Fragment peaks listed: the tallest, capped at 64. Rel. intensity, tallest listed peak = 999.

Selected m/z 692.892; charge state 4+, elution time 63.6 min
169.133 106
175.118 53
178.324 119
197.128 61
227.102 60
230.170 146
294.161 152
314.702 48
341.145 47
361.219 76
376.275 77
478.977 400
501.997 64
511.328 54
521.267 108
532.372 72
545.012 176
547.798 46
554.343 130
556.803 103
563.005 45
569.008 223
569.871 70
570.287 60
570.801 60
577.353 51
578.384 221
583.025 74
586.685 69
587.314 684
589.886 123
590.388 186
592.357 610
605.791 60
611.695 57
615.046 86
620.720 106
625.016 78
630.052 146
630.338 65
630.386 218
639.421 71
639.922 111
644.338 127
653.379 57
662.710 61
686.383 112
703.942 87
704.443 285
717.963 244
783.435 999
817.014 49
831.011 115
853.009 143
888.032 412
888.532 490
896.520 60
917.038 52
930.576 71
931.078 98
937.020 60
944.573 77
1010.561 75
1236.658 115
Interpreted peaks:
175.12,y1
361.22,y3
587.31,y5
294.16,y5²⁺
686.38,y6
783.44,y7
896.52,y8
1010.56,y9
1236.66,y11
314.70,b3²⁺
578.38,b6²⁺
937.02,b12²⁺
625.02,b12³⁺
662.71,b13³⁺
570.29,y5-NH3
569.87,b6-NH3²⁺
717.96,b9-H3PO4²⁺
831.01,b11-H3PO4²⁺
888.03,b12-H3PO4²⁺
944.57,b13-H3PO4²⁺
169.13,PV-CO internal
197.13,PV internal
227.10,PE internal
341.15,PEN internal
230.17,tag ion
888.53,b12-H3PO4²⁺+i
Best match: (tmt)-RLEGLK(tmt)PLS(ph)PENLPVPEVSR
Est. probability: 0.99
Chemical formula: C115[13C]8H209N30[15N]2O37P
Calculated monoisotopic mass: 2767.5403 Da
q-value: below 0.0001
Protein: Coiled-coil domain-containing protein 86 (Ccdc86, Q9JJ89)
Protein positions: 10-29
Order not shown by the fragments: R1-E3, G4-K6, P7-S9, P10-E11, P16-E17, V18-S19

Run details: Sampled organism(s): Mus musculus. Experimental condition: strain: C57BL/6J; material: quadriceps muscle; extract: TiO2 phosphopeptide enrichment (acetyl-lysine flow-through); sex: female; mixed groups: young, aged, aged + Corylin, pooled reference. The protease here was trypsin. The measurements were made on Orbitrap Fusion Lumos.